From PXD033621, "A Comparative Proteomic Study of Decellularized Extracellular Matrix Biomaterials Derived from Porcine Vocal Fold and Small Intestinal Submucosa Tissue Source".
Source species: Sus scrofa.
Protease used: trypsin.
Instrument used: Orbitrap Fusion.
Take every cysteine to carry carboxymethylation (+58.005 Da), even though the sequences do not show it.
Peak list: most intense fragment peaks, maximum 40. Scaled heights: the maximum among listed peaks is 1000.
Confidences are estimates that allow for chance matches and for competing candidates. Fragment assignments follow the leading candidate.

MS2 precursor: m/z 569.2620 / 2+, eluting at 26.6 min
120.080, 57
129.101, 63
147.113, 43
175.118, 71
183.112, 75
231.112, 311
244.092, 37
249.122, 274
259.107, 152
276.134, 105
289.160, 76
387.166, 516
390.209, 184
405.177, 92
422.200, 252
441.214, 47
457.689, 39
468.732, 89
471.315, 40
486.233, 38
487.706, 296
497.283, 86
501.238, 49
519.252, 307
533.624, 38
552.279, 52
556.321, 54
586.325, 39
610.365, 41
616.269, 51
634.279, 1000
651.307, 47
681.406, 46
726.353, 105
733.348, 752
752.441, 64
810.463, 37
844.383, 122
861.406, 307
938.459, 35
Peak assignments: {"imm(F)": 120.080, "y1": 175.118, "a2": 249.122, "b2-18": 259.107, "internal-FQ": 276.134, "y2": 289.160, "b3-18": 387.166, "y3": 390.209, "b3": 405.177, "y7-18(2+)": 422.200, "b4-18": 486.233, "y4-18": 501.238, "y4": 519.252, "y5-18": 616.269, "y5": 634.279, "y6": 733.348, "y7-17": 844.383, "y7": 861.406}
Proposed sequence: EFQVDETNR
Est. probability: 0.99
Other candidates: -
PTMs: none
Calculated monoisotopic mass: 1136.5098 Da
Precursor error: -0.3 ppm
Backbone bonds with an ion: 7 of 8
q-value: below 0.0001
Neutral mass: 1136.509 Da
Residues whose order the peaks leave open: E1-F2